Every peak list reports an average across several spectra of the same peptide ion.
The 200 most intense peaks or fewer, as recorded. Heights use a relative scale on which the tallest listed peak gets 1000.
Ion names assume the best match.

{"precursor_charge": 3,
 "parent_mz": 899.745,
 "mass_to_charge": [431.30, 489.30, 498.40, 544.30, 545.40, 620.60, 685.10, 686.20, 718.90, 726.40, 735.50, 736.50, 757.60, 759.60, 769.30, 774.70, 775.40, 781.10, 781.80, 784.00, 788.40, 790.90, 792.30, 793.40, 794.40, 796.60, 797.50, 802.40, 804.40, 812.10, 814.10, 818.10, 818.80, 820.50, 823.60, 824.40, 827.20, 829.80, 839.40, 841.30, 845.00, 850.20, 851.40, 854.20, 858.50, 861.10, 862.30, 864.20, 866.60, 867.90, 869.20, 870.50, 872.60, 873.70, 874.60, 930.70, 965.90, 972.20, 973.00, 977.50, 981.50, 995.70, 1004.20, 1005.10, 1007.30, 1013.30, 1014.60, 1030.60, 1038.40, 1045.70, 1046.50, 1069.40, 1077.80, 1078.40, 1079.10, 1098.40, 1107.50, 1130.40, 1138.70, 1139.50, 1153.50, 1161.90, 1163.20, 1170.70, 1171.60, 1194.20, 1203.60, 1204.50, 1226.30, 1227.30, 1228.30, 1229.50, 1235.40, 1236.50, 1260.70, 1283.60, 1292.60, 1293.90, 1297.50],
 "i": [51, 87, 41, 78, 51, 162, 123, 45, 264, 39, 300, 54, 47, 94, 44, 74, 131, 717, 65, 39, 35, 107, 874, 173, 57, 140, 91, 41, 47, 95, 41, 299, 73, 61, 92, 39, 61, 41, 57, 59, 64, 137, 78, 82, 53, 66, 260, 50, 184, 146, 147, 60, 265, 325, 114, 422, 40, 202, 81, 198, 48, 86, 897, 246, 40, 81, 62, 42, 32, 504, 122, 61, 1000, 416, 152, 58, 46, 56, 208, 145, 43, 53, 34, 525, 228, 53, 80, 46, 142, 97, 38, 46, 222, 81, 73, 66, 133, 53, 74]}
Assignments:
- y9^2, 489.30
- b4, 544.30
- y11^2, 620.60
- y12^2, 685.10
- y18^3, 718.90
- y13^2, 735.50
- y7-17, 775.40
- y19^3, 781.10
- y7 or y14^2, 792.30
- y21^3, 862.30
- y15^2, 873.70
- y16^2, 930.70
- y9, 977.50
- y17^2, 1004.20
- y18^2, 1077.80
- b8-17, 1098.40
- y19^2, 1170.70
- y20^2, 1235.40
- y21^2, 1292.60
Proposed peptides: {"IDEWM[Oxidation]M[Oxidation]NYLTEFDGKPFQSVSK": 0.99}
Modifications: oxidation on M5 and oxidation on M6
Elemental formula: C121H177N27O39S2
Bonds covered: 11 of 21
Protein: Chaperone protein HtpG (htpG, P0A6Z3)
Location: 464-485
Species: Escherichia coli
Residues whose order the peaks leave open: Y8-L9, F12-D13, G14-K22

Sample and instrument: Sample origin: Escherichia coli. The peptide ions were fragmented by CID. Expect fragment mass errors of up to 0.5 m/z.